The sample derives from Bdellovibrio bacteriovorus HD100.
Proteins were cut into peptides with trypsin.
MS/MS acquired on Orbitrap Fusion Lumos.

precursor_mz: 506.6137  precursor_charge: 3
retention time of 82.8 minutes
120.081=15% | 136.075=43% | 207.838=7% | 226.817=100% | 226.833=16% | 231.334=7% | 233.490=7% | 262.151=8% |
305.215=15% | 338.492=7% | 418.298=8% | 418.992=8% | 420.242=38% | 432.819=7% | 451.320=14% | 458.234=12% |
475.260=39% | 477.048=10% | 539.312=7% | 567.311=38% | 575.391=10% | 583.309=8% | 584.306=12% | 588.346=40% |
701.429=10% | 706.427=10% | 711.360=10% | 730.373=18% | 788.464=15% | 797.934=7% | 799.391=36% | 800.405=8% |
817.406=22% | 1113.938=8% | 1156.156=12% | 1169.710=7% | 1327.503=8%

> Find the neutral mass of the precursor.
Mass (neutral) 1516.819 Da, computed as (m/z − 1.00728) × 3.

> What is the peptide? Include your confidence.
(tmtpro)-DFYSLLNVSR [secure]

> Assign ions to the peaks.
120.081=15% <Imm-F> | 136.075=43% <Imm-Y> | 207.838=7% <?> | 226.817=100% <?> | 226.833=16% <?> | 231.334=7% <?> | 233.490=7% <?> | 262.151=8% <y2> |
305.215=15% <intact tag> | 338.492=7% <?> | 418.298=8% <?> | 418.992=8% <?> | 420.242=38% <b1> | 432.819=7% <?> | 451.320=14% <?> | 458.234=12% <y4-NH3> |
475.260=39% <y4> | 477.048=10% <?> | 539.312=7% <a2> | 567.311=38% <b2> | 575.391=10% <?> | 583.309=8% <?> | 584.306=12% <?> | 588.346=40% <y5> |
701.429=10% <y6> | 706.427=10% <?> | 711.360=10% <?> | 730.373=18% <b3> | 788.464=15% <y7> | 797.934=7% <?> | 799.391=36% <b4-H2O> | 800.405=8% <?> |
817.406=22% <b4> | 1113.938=8% <?> | 1156.156=12% <?> | 1169.710=7% <?> | 1327.503=8% <?>

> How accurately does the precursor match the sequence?
Since the calculated m/z is 506.6143, the error works out to -1.2 ppm.